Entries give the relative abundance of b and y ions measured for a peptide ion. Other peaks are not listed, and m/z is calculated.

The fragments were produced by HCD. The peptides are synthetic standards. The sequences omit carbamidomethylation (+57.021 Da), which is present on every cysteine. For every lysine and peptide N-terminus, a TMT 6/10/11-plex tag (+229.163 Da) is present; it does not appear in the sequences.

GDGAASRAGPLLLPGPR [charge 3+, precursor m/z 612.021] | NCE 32
175.12	18	y1
213.63	3	y4²⁺
272.17	6	y2
287.19	4	b1
329.19	5	y3
402.22	36	b2
422.73	33	b7²⁺
426.25	68	y4
431.78	5	y8²⁺
458.25	4	b8²⁺
459.24	9	b3
486.76	14	b9²⁺
530.28	35	b4
535.28	4	b10²⁺
539.33	27	y5
573.86	2	y11²⁺
591.83	52	b11²⁺
601.31	41	b5
617.37	4	y12²⁺
648.37	100	b12²⁺
652.41	31	y6
652.89	3	y13²⁺
688.35	14	b6
704.91	78	b13²⁺
716.92	89	y15²⁺
753.44	5	b14²⁺
765.50	14	y7
774.44	7	y16²⁺
781.95	28	b15²⁺
830.47	16	b16²⁺
862.55	31	y8
919.57	48	y9
990.61	51	y10
1182.64	2	b11
1295.73	4	b12
1408.81	3	b13

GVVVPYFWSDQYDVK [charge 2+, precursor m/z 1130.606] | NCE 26
287.19	2	b1
376.28	13	y1
386.26	12	b2
475.34	28	y2
485.33	29	b3
584.40	100	b4
590.37	5	y3
753.43	3	y4
838.91	4	y11²⁺
844.51	4	b6
881.49	11	y5
888.45	2	y12²⁺
991.58	5	b7
996.52	2	y6
1083.55	5	y7
1177.66	2	b8
1269.63	4	y8
1379.72	4	b10
1416.70	1	y9
1676.82	8	y11
1785.87	1	b13

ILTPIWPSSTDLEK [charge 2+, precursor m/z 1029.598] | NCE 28
343.25	33	b1
376.28	17	y1
456.34	38	b2
505.32	4	y2
553.30	1	y8²⁺
557.39	100	b3
618.40	21	y3
646.34	3	y9²⁺
733.43	2	y4
751.41	7	y11²⁺
767.52	18	b5
801.93	3	y12²⁺
834.48	1	y5
921.51	2	y6
953.60	22	b6
1008.54	2	y7
1105.59	28	y8
1291.67	6	y9
1440.79	3	b11
1501.81	14	y11
1602.86	2	y12

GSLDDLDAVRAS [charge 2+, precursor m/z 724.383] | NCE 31
177.09	2	y2
287.19	7	b1
333.19	5	y3
374.22	9	b2
432.26	2	y4
487.31	8	b3
503.29	100	y5
602.33	44	b4
636.34	64	b10²⁺
671.86	19	b11²⁺
717.36	80	b5
731.40	59	y7
830.45	7	b6
846.43	36	y8
945.47	78	b7
961.46	7	y9
1016.51	25	b8
1115.58	10	b9
1161.57	5	y11

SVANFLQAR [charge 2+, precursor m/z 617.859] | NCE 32
175.12	96	y1
246.16	14	y2
317.20	29	b1
374.21	6	y3
416.27	21	b2
487.30	21	y4
601.35	63	b4
634.37	9	y5
748.41	100	y6
819.45	42	y7
861.50	61	b6
918.52	31	y8
989.56	36	b7
1060.60	59	b8

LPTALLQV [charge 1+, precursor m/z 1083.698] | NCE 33
246.14	5	y2
343.25	100	b1
359.23	3	y3
440.31	6	b2
472.31	1	y4
541.35	21	b3
612.39	62	b4
725.48	81	b5
741.45	21	y7
838.56	50	b6
966.62	26	b7

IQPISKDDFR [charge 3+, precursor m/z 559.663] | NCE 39
175.12	13	y1
322.19	100	y2
343.25	18	b1
437.21	9	y3
471.31	25	b2
498.77	1	y6²⁺
552.24	1	y4
563.37	2	b6²⁺
568.37	1	b3
603.84	7	y8²⁺
620.89	10	b7²⁺
667.87	4	y9²⁺
678.40	53	b8²⁺
681.45	2	b4
751.93	3	b9²⁺
768.48	1	b5
996.53	3	y6
1206.67	2	y8

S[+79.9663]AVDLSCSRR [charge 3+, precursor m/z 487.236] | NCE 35
166.11	1	y2²⁺
175.12	23	y1
209.63	2	y3²⁺
289.65	2	y4²⁺
331.22	2	y2
333.16	4	y5²⁺
389.70	100	y6²⁺
397.17	4	b1
418.25	3	y3
447.22	5	y7²⁺
468.21	1	b2
496.75	2	y8²⁺
532.27	6	y9²⁺
567.27	7	b3
578.28	3	y4
643.29	5	b9²⁺
665.31	2	y5
682.30	17	b4
795.39	1	b5

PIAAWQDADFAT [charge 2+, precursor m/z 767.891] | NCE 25
191.10	1	y2
338.17	1	y3
440.31	3	b2
511.34	4	b3
582.38	13	b4
768.46	100	b5
896.52	5	b6
1011.55	2	b7
1082.58	3	b8
1197.61	12	b9
1344.68	2	b10